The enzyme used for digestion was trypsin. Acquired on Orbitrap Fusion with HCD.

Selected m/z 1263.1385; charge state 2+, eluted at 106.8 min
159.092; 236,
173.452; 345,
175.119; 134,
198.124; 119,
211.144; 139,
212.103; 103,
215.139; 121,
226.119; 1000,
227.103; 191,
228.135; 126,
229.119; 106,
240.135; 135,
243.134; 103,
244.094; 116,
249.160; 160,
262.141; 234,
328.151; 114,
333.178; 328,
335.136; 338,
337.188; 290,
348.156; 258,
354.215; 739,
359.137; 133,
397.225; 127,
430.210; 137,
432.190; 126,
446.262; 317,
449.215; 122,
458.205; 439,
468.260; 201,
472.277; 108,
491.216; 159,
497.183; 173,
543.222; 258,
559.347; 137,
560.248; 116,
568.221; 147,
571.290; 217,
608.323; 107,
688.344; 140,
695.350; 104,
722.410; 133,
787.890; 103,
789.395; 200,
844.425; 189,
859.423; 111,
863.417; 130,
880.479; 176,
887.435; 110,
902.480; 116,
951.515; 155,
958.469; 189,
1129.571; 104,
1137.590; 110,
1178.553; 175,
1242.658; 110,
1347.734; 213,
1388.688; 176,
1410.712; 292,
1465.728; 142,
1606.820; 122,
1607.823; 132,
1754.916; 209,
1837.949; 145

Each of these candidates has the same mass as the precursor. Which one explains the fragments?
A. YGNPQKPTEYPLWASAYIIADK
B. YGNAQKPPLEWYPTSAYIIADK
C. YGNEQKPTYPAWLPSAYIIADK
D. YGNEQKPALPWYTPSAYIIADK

Result: A, YGNPQKPTEYPLWASAYIIADK. Matched b and y fragment ions: 17 for A, 7 for B, 10 for C and 7 for D.

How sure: 99%
Annotation: 159.092 -> immonium W, 262.141 -> y2+, 328.151 -> internal PTE, 333.178 -> y3+, 335.136 -> b3+, 354.215 -> internal PQK, 397.225 -> internal PLW, 432.190 -> b4+, 446.262 -> y4+, 468.260 -> internal NPQK, 491.216 -> internal PTEY, 543.222 -> b5-NH3+, 559.347 -> y5+, 560.248 -> b5+, 688.344 -> b6+, 722.410 -> y6+, 787.890 -> b13++, 880.479 -> y8+, 951.515 -> y9+, 1137.590 -> y10+, 1178.553 -> b10+, 1347.734 -> y12+, 1388.688 -> b12+, 1837.949 -> y16+